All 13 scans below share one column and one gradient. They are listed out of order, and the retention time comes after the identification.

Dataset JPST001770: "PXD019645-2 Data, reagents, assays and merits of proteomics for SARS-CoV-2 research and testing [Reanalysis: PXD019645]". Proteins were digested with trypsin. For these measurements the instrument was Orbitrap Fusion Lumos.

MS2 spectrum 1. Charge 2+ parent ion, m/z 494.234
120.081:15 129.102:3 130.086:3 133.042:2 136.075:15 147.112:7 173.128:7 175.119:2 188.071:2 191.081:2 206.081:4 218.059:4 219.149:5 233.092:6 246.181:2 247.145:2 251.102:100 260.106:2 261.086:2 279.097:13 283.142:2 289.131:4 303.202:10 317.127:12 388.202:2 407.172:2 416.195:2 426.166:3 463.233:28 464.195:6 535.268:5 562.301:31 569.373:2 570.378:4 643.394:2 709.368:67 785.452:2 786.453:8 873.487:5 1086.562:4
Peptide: DYFVC[Carbamidomethyl]GVK [0.99]
Explained peaks:
- y1, 147.112
- y2, 246.181
- y3, 303.202
- y4, 463.233
- y5, 562.301
- y6, 709.368
- b2, 279.097
- b3, 426.166
- y1-H2O, 129.102
- y1-NH3, 130.086
- b2-H2O, 261.086
- a2, 251.102
- internal C[Carbamidomethyl]G, 218.059
- internal FV-CO, 219.149
- internal FV, 247.145
- internal VC[Carbamidomethyl], 260.106
- internal VC[Carbamidomethyl]G, 317.127
- internal FVC[Carbamidomethyl], 407.172
- internal VC[Carbamidomethyl]GV, 416.195
- internal FVC[Carbamidomethyl]G, 464.195
- Imm-F, 120.081
- Imm-C(cam), 133.042
- Imm-Y, 136.075
Elution time: 9.4 minutes

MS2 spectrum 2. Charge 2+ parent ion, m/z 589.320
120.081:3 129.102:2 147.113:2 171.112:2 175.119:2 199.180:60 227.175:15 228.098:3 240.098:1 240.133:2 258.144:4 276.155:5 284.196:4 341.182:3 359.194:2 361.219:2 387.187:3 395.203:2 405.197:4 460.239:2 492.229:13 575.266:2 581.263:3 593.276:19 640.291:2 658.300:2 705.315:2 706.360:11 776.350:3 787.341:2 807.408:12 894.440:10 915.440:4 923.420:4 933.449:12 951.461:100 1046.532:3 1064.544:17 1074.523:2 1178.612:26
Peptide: LLGSTLTSEEK [0.99]
Explained peaks:
- y1, 147.113
- y2, 276.155
- y3, 405.197
- y4, 492.229
- y5, 593.276
- y6, 706.360
- y7, 807.408
- y8, 894.440
- y9, 951.461
- y10, 1064.544
- b2, 227.175
- b3, 284.196
- y1-H2O, 129.102
- y2-H2O, 258.144
- y3-H2O, 387.187
- y5-H2O, 575.266
- y7-H2O++, 395.203
- y9-H2O, 933.449
- y10-H2O, 1046.532
- a2, 199.180
- internal LG, 171.112
- internal LGST, 359.194
Elution time: 7.9 minutes

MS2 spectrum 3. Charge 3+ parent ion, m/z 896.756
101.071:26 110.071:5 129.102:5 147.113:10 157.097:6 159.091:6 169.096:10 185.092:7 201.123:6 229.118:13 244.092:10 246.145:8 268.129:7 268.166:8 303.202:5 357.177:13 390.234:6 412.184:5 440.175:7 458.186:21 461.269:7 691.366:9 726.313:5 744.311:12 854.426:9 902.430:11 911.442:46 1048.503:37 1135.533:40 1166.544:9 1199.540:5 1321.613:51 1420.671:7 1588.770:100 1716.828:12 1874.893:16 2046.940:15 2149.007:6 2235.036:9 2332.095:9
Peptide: IDQPSTGDASGAPAVWSHGYTEASGVK [0.99]
Explained peaks:
- y1, 147.113
- y3, 303.202
- y4, 390.234
- y5, 461.269
- y7, 691.366
- y8, 854.426
- y9, 911.442
- y10, 1048.503
- y11, 1135.533
- y12, 1321.613
- y13, 1420.671
- y15, 1588.770
- y17, 1716.828
- y18++, 902.430
- y19, 1874.893
- y21, 2046.940
- y23, 2235.036
- y24, 2332.095
- y24++, 1166.544
- b2, 229.118
- b3, 357.177
- y1-H2O, 129.102
- a2, 201.123
- internal GV, 157.097
- internal AP, 169.096
- internal PS, 185.092
- internal DQ, 244.092
- internal PAV, 268.166
- internal PSTGD, 458.186
- Imm-Q, 101.071
- Imm-H, 110.071
- Imm-W, 159.091
Elution time: 9.6 minutes

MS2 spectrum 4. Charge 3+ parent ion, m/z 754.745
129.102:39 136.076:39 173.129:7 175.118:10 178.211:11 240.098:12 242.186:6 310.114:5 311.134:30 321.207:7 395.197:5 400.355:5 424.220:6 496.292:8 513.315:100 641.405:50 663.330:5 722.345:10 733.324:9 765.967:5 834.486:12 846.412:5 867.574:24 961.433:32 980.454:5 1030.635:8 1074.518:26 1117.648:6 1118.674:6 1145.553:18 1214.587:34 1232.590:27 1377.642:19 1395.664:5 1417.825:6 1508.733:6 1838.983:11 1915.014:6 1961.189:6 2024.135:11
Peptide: [Gln->pyro-Glu]-QQALGDHLDLASYLLKPIQR [0.99]
Explained peaks:
- y1, 175.118
- y4, 513.315
- y5, 641.405
- y5++, 321.207
- y7, 867.574
- y8, 1030.635
- b2, 240.098
- b3, 311.134
- b4, 424.220
- b7, 733.324
- b8, 846.412
- b9, 961.433
- b10, 1074.518
- b11, 1145.553
- b12, 1232.590
- b13, 1395.664
- b14, 1508.733
- y4-NH3, 496.292
- b12-H2O, 1214.587
- b13-H2O, 1377.642
- internal LK, 242.186
- internal GDH, 310.114
- Imm-Y, 136.076
Elution time: 15.7 minutes

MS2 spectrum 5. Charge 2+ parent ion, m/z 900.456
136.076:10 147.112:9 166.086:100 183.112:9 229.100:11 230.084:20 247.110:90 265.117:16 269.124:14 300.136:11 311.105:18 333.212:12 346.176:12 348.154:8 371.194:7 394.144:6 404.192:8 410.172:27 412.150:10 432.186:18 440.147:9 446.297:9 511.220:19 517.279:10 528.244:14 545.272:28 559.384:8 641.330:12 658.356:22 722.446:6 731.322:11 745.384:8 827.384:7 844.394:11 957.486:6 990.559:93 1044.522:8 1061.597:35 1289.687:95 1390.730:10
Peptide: VM[Oxidation]YTPMAPGNYLISVK [0.99]
Explained peaks:
- y1, 147.112
- y3, 333.212
- y4, 446.297
- y5, 559.384
- y6, 722.446
- y9, 990.559
- y10, 1061.597
- y12, 1289.687
- y13, 1390.730
- b2, 247.110
- b3, 410.172
- b4, 511.220
- b2-CH4SO, 183.112
- b2-H2O, 229.100
- b3-CH4SO, 346.176
- internal YT, 265.117
- internal PGN, 269.124
- internal PMA, 300.136
- internal M[Oxidation]Y, 311.105
- internal M[Oxidation]YT-H2O, 394.144
- internal M[Oxidation]YT, 412.150
- internal PGNY, 432.186
- internal PGNYL, 545.272
- internal PGNYLI, 658.356
- Imm-Y, 136.076
Elution time: 13.2 minutes

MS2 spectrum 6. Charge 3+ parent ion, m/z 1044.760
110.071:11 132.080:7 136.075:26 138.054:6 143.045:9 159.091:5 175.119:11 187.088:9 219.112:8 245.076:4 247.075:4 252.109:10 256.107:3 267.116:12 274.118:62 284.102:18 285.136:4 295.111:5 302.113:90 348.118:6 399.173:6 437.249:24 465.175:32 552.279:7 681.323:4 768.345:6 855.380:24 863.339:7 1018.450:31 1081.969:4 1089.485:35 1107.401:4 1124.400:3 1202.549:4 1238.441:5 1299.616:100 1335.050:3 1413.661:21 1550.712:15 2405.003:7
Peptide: DWYMMDEGYDEFHNPLAYSSEDYVR [0.99]
Explained peaks:
- y1, 175.119
- y3, 437.249
- y4, 552.279
- y5, 681.323
- y6, 768.345
- y7, 855.380
- y8, 1018.450
- y9, 1089.485
- y10, 1202.549
- y11, 1299.616
- y12, 1413.661
- y13, 1550.712
- b2, 302.113
- b3, 465.175
- b2-H2O, 284.102
- a2, 274.118
- internal DE, 245.076
- internal MD, 247.075
- internal HN, 252.109
- internal YM-CO, 267.116
- internal FH, 285.136
- internal YM, 295.111
- internal FHN, 399.173
- Imm-H, 110.071
- Imm-Y, 136.075
- Imm-W, 159.091
Elution time: 15.8 minutes

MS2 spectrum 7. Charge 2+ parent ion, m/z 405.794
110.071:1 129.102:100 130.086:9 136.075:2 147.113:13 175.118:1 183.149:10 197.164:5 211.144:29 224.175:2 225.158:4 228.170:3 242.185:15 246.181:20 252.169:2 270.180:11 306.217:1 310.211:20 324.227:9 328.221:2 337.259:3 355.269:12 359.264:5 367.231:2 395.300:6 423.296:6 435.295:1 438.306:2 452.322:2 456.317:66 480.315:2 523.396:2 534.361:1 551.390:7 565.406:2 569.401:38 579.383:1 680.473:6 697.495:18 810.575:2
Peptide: LKIPLVK [0.99]
Explained peaks:
- y1, 147.113
- y2, 246.181
- y3, 359.264
- y4, 456.317
- y5, 569.401
- y6, 697.495
- b2, 242.185
- b3, 355.269
- b4, 452.322
- b5, 565.406
- y1-H2O, 129.102
- y1-NH3, 130.086
- y2-H2O, 228.170
- y4-H2O, 438.306
- y6-NH3, 680.473
- b2-H2O, 224.175
- b2-NH3, 225.158
- b3-H2O, 337.259
- b4-NH3, 435.295
- b6-NH3++, 324.227
- prec, 810.575
- internal IP-CO, 183.149
- internal IP, 211.144
- internal PLV, 310.211
- internal IPLV, 423.296
Elution time: 8.5 minutes

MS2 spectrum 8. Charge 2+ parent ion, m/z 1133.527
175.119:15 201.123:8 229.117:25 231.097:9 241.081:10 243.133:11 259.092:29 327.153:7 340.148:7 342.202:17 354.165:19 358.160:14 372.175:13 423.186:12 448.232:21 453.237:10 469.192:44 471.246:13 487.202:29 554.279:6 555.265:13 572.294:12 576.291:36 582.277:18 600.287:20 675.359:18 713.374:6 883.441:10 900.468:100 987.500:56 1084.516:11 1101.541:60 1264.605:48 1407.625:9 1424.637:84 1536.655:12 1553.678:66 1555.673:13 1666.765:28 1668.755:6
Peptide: EELDLLEC[Carbamidomethyl]YNSPQVQC[Carbamidomethyl]LR [0.99]
Explained peaks:
- y1, 175.119
- y3, 448.232
- y4, 576.291
- y5, 675.359
- y7, 900.468
- y8, 987.500
- y9, 1101.541
- y10, 1264.605
- y11, 1424.637
- y12, 1553.678
- y13, 1666.765
- b2, 259.092
- b3, 372.175
- b4, 487.202
- b5, 600.287
- b6, 713.374
- y7-NH3, 883.441
- y9-NH3, 1084.516
- y12-NH3, 1536.655
- b2-H2O, 241.081
- b3-H2O, 354.165
- b4-H2O, 469.192
- b5-H2O, 582.277
- a2, 231.097
- a5, 572.294
- internal LD-CO, 201.123
- internal LD, 229.117
- internal EL, 243.133
- internal ELD-H2O, 340.148
- internal LDL, 342.202
- internal ELD, 358.160
- internal ELDL, 471.246
Elution time: 13.8 minutes

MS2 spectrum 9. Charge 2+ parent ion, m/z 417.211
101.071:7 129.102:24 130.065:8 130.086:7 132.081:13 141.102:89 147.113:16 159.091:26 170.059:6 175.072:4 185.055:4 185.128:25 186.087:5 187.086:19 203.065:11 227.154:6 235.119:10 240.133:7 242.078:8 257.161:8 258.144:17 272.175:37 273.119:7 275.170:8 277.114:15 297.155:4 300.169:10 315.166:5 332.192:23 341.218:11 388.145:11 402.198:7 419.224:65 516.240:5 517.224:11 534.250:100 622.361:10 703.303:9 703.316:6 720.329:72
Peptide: LWDSGQK [0.99]
Explained peaks:
- y1, 147.113
- y2, 275.170
- y3, 332.192
- y4, 419.224
- y5, 534.250
- y6, 720.329
- b2, 300.169
- y1-H2O, 129.102
- y1-NH3, 130.086
- y2-H2O, 257.161
- y2-NH3, 258.144
- y3-NH3, 315.166
- y4-NH3, 402.198
- y5-H2O, 516.240
- y5-NH3, 517.224
- y6-NH3, 703.303
- a2, 272.175
- internal DS-CO, 175.072
- internal DS-H2O, 185.055
- internal GQ, 186.087
- internal DS, 203.065
- internal SGQ, 273.119
- internal DSGQ, 388.145
- Imm-Q, 101.071
- Imm-W, 159.091
Elution time: 5.1 minutes

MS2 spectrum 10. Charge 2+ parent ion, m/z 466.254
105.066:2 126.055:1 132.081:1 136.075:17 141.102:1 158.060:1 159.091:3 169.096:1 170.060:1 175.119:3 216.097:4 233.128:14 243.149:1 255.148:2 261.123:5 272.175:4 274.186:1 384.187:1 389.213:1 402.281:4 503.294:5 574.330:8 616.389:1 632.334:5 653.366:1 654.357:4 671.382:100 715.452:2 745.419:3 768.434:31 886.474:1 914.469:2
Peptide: YPPASQLR [0.99]
Explained peaks:
- y1, 175.119
- y4, 503.294
- y5, 574.330
- y6, 671.382
- y7, 768.434
- b2, 261.123
- y6-H2O, 653.366
- y6-NH3, 654.357
- a2, 233.128
- internal PA-CO, 141.102
- internal PA, 169.096
- internal SQ, 216.097
- internal PASQ, 384.187
- Imm-Y, 136.075
Elution time: 5.5 minutes

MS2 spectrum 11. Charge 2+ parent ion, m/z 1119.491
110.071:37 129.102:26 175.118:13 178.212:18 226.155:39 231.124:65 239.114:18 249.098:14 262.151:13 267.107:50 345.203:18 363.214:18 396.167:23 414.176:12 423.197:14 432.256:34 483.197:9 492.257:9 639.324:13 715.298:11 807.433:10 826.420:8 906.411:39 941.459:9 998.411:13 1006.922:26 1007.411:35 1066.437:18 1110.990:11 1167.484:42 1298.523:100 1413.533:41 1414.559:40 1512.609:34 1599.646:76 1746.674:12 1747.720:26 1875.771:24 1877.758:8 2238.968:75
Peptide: PKHEFSVDMTC[Carbamidomethyl]GGC[Carbamidomethyl]AEAVSR [0.99]
Explained peaks:
- y1, 175.118
- y2, 262.151
- y4, 432.256
- y9, 906.411
- y10, 1066.437
- y11, 1167.484
- y12, 1298.523
- y13, 1413.533
- y14, 1512.609
- y15, 1599.646
- y17, 1875.771
- y18++, 1006.922
- b2, 226.155
- b3, 363.214
- b4, 492.257
- b5, 639.324
- b17, 1877.758
- y18-NH3++, 998.411
- b3-H2O, 345.203
- b13-NH3++, 715.298
- prec-NH3++, 1110.990
- internal HE-CO, 239.114
- internal HE-H2O, 249.098
- internal HE, 267.107
- internal HEF-H2O, 396.167
- internal HEF, 414.176
- Imm-H, 110.071
Elution time: 7.2 minutes

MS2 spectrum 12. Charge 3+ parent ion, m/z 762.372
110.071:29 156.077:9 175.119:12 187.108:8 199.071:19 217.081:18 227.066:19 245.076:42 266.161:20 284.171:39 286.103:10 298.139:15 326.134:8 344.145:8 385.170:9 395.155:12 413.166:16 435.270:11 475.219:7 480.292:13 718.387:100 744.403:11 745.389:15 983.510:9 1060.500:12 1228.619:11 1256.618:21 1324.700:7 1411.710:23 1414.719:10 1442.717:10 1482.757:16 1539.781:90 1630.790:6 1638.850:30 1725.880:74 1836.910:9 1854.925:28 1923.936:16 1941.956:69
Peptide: EDVSESVGASGQRPVFC[Carbamidomethyl]PVHK [0.99]
Explained peaks:
- y2, 284.171
- y4, 480.292
- y8, 983.510
- y11, 1324.700
- y12, 1411.710
- y13, 1482.757
- y14, 1539.781
- y15, 1638.850
- y16, 1725.880
- y17, 1854.925
- y18, 1941.956
- b2, 245.076
- b3, 344.145
- y2-H2O, 266.161
- y17-H2O, 1836.910
- y18-H2O, 1923.936
- b2-H2O, 227.066
- b3-H2O, 326.134
- b4-H2O, 413.166
- a2, 217.081
- internal VS, 187.108
- Imm-H, 110.071
Elution time: 7.5 minutes

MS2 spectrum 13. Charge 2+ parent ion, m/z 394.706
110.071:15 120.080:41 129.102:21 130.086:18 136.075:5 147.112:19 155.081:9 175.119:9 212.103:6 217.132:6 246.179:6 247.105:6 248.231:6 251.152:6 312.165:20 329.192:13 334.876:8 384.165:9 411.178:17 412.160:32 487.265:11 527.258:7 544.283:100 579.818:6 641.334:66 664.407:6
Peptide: FPGGTPGR [0.99]
Explained peaks:
- y1, 175.119
- y3, 329.192
- y5, 487.265
- y6, 544.283
- y7, 641.334
- y3-NH3, 312.165
- y6-NH3, 527.258
- a2, 217.132
- internal PG, 155.081
- internal PGG, 212.103
- Imm-F, 120.080
Elution time: 3.8 minutes